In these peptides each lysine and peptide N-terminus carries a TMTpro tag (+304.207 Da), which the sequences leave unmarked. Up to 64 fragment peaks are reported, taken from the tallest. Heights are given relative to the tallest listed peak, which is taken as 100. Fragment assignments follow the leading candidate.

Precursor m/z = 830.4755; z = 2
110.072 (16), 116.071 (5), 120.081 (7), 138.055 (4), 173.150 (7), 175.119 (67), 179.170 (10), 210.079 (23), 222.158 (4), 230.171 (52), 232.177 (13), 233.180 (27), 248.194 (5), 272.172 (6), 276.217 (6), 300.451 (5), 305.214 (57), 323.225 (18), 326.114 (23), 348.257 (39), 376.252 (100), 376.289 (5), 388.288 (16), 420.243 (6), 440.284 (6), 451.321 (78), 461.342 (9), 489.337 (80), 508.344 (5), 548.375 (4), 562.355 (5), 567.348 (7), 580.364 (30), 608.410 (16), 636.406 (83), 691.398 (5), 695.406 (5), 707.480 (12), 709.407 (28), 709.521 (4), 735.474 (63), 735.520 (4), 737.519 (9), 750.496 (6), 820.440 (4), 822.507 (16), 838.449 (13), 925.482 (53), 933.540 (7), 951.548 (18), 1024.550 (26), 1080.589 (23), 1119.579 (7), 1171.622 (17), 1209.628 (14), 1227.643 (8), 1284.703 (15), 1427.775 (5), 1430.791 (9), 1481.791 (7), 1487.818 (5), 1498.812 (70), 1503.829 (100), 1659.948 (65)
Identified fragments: Imm-F = 120.081 | tag ion = 305.214 | a1 = 348.257 | b1 = 376.252 | y1 = 451.321 | a2 = 461.342 | b2 = 489.337 | y2-H2O = 562.355 | y2 = 580.364 | a3 = 608.410 | b3 = 636.406 | y3-H2O = 691.398 | a4 = 707.480 | y3 = 709.407 | b4 = 735.474 | y4-H2O = 820.440 | b5 = 822.507 | y4 = 838.449 | y5 = 925.482 | b6-H2O = 933.540 | b6 = 951.548 | y6 = 1024.550 | b7 = 1080.589 | y7 = 1171.622 | b8 = 1209.628 | y8 = 1284.703 | precursor = 1659.948
Candidates, best first: {"ALFVSEEEK": "near certain, 99%"}
Modified residues: only the fixed ones
Elemental formula: C63[13C]14H124N12[15N]4O23
Calculated monoisotopic mass: 1658.9376 Da
Precursor error: -0.7 ppm
Source protein: Complement factor B (CFB, P00751)
Organism: Homo sapiens
Stretches of unproven order: none

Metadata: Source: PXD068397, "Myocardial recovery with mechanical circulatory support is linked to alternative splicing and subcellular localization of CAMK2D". The sample under study is from Homo sapiens. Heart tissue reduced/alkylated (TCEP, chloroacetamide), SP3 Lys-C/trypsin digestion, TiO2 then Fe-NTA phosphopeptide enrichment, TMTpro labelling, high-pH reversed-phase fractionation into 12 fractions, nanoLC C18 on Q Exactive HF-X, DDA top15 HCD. Digestion: trypsin. MS/MS acquired on Q Exactive HF-X. Fragment m/z values are singly charged equivalents where a charge could be assigned, and as recorded otherwise.